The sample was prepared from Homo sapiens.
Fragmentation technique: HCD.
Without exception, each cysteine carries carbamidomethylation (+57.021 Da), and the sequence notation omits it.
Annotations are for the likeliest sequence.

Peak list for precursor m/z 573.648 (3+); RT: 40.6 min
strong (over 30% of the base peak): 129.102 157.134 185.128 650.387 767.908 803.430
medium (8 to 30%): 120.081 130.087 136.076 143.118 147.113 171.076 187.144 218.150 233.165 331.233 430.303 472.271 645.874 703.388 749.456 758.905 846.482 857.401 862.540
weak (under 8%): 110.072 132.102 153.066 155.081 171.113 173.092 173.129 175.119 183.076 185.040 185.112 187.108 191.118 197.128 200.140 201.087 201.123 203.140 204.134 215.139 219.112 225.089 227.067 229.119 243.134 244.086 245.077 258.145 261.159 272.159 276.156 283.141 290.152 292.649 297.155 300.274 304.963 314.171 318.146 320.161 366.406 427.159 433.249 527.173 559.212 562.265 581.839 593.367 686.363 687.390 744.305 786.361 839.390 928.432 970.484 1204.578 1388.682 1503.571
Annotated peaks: y(1)+ +K at 147.113 | y(2)+ +A at 218.150 | y(3)+ +L at 331.233 | y(4)+ +V at 430.303 | y(5)+ +Y at 593.367 | y(6)+ +G at 650.387 | y(7)+ +V at 749.456 | y(8)+ +I at 862.540 | y(12)++ at 645.874 | y(13)++ +D at 703.388 | y(14)++ +E at 767.908 | y(15)++ +A at 803.430 | b(2)+ +IA at 185.128 | b(3)+ +E at 314.171 | b(8)+ at 857.401 | b(9)+ +I at 970.484 | y(1)-H2O+ at 129.102 | y(1)-NH3+ at 130.087 | y(2)-H2O+ at 200.140 | y(2)-NH3+ at 201.123 | y(14)-H2O++ at 758.905 | b(8)-H2O+ at 839.390 | a(2)+ at 157.134 | int(AE-CO) at 173.092 | int(AE-H2O) at 183.076 | int(AE) at 201.087 | int(ED-H2O) at 227.067 | int(ED) at 245.077 | int(VGY) at 320.161 | imm Y at 136.076
Call: IAEDENGKIVGYVLAK
Match probability: 99%
Could also be: none
Elemental formula: C77H127N19O25
Matched intensity: 72%
Protein's organism: Homo sapiens
Order not fixed by the main ion series: E5-K8